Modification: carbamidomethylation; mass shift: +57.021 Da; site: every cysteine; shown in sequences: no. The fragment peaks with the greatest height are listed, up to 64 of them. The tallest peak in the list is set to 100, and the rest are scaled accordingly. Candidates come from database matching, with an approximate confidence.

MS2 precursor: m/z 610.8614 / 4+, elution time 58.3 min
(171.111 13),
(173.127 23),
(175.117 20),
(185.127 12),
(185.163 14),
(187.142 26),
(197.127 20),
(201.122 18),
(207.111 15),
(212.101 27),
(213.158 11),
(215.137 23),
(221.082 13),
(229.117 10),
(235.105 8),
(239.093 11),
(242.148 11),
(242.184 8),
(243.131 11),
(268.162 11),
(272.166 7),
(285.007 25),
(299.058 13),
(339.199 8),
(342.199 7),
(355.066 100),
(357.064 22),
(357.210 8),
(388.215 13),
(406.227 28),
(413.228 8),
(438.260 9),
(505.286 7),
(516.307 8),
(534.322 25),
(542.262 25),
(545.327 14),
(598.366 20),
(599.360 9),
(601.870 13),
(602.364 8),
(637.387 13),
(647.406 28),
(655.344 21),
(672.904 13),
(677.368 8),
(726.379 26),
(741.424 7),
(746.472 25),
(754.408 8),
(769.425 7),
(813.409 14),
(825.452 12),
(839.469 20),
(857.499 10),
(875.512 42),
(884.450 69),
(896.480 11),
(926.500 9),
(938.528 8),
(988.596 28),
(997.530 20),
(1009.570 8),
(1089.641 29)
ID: ASAIARQADIVAALTLEVLKGTTK, confident, 99%
Mods: none | Precursor error: +4.3 ppm | Cleavages seen: 13 of 23
Peak identities:
- y4, 406.23
- y5, 534.32
- y6, 647.41
- y7, 746.47
- y8, 875.51
- y8++, 438.26
- y9, 988.60
- y10, 1089.64
- y10++, 545.33
- y11++, 601.87
- y12++, 637.39
- y13++, 672.90
- b8, 769.43
- b9, 884.45
- b10, 997.53
- y4-H2O, 388.22
- y5-H2O, 516.31
- y8-H2O, 857.50
- b3-H2O, 212.10
- b20-NH3++, 1009.57
- int. VA, 171.11
- int. AI, 185.13
- int. IV-CO, 185.16
- int. LT-CO, 187.14
- int. LT-H2O, 197.13
- int. DI-CO, 201.12
- int. IV, 213.16
- int. LT, 215.14
- int. DI, 229.12
- int. VAA, 242.15
- int. LK, 242.18
- int. LE, 243.13
- int. LEV, 342.20
- int. AALT, 357.21

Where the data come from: Sample details: genotype: wild type. The protease here was trypsin. Fragmentation mode: HCD.